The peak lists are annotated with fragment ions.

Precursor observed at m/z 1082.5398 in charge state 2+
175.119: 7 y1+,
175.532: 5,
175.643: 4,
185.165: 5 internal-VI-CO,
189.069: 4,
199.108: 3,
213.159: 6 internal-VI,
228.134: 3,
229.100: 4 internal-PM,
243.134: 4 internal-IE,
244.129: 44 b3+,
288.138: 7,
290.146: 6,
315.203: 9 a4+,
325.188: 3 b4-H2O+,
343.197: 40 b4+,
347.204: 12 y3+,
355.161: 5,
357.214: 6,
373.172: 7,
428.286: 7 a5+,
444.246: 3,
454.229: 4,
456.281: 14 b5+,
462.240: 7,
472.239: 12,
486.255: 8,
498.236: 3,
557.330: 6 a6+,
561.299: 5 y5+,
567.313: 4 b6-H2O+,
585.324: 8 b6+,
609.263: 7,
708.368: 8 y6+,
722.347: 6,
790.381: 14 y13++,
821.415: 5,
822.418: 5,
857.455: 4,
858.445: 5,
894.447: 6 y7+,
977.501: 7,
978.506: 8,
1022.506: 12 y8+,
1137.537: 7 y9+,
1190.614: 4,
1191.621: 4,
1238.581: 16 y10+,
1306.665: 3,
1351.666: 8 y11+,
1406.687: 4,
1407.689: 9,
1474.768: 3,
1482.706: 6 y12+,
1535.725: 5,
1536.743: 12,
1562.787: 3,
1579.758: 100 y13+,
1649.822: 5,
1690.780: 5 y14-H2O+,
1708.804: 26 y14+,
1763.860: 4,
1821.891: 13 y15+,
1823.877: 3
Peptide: SGVVIEPMLTDQWFVDTAR
Reliability: very strong, 99%
Modified residues: none | Theoretical neutral mass: 2163.0670 Da | Error: -0.9 ppm | Bond coverage: 14 of 18 | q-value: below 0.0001 | Protein match: Valine--tRNA ligase (valS, A1B4H8) | Taxon: Paracoccus denitrificans | Measured neutral mass: 2163.065 Da

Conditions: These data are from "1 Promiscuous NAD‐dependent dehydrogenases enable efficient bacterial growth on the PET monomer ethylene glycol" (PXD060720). organism=Paracoccus denitrificans SD1. Recorded for this sample: material: cells. The protease used was trypsin. MS/MS on Orbitrap Exploris 480, fragmentation by HCD.